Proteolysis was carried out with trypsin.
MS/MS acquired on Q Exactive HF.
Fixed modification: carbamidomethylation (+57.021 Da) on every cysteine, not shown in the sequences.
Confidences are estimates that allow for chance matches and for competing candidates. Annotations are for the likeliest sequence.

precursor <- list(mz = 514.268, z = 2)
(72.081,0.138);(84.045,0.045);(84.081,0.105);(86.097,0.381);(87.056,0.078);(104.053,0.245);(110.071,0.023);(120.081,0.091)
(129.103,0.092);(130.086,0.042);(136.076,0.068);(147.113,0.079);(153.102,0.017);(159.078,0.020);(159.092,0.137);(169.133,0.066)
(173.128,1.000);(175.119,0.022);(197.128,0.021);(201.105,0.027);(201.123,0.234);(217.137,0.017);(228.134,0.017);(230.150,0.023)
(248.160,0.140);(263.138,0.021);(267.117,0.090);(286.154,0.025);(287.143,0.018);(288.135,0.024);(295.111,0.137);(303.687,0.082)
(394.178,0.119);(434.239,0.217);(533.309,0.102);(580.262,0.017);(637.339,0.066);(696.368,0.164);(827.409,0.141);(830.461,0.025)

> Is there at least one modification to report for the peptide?
No, none to report.

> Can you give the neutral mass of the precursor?
1026.521 Da, which is the difference m/z − 1.00728 multiplied by 2.

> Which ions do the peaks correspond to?
147.113 y1, 248.160 y2, 434.239 y3, 533.309 y4, 696.368 y5, 827.409 y6, 201.123 b2, 129.103 y1-H2O, 130.086 y1-NH3, 230.150 y2-H2O, 173.128 a2, 263.138 internal YV, 267.117 internal MY-CO, 286.154 internal VW, 288.135 internal WT, 295.111 internal MY, 394.178 internal MYV, 580.262 internal MYVW, 72.081 Imm-V, 84.081 Imm-K-NH3, 86.097 Imm-L/I, 104.053 Imm-M, 136.076 Imm-Y, 159.092 Imm-W

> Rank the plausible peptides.
SLMYVWTK
Conf.: confident, 99%
Alternative assignments: none close

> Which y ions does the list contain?
y1, y2, y3, y4, y5 and y6.